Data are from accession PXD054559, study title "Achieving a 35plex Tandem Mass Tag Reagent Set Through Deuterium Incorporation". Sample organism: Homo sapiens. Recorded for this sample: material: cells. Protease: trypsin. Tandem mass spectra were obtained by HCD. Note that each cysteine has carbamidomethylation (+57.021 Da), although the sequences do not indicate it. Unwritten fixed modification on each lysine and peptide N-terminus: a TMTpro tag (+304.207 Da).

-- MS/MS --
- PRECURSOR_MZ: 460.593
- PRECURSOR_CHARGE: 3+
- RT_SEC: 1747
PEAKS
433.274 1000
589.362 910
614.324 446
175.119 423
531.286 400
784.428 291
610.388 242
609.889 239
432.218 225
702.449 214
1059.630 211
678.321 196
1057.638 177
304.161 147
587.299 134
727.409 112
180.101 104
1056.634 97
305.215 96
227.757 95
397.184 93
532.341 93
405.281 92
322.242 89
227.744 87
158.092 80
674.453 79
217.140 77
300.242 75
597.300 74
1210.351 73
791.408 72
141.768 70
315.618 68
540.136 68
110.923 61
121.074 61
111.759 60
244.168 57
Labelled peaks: 158.09 = y_1-NH3 | 175.12 = y_1 | 304.16 = y_2 | 305.22 = cleaved tag | 405.28 = a_1 | 432.22 = y_3 | 433.27 = b_1 | 531.29 = y_4 | 532.34 = b_2 | 589.36 = b_3 | 614.32 = y_5-CH4SO | 674.45 = a_4 | 678.32 = y_5 | 702.45 = b_4 | 727.41 = y_6-CH4SO | 784.43 = y_7-CH4SO | 791.41 = y_6
Sequence: QVGLM(+15.99)VQER [99%]
Mods: oxidation on M5; Molecular formula: C52[13C]7H103N15[15N]2O18S; Matched intensity: 68%; Backbone bonds with an ion: 8 of 8; From protein: Alpha-aminoadipic semialdehyde dehydrogenase (ALDH7A1, P49419); Location: 281-289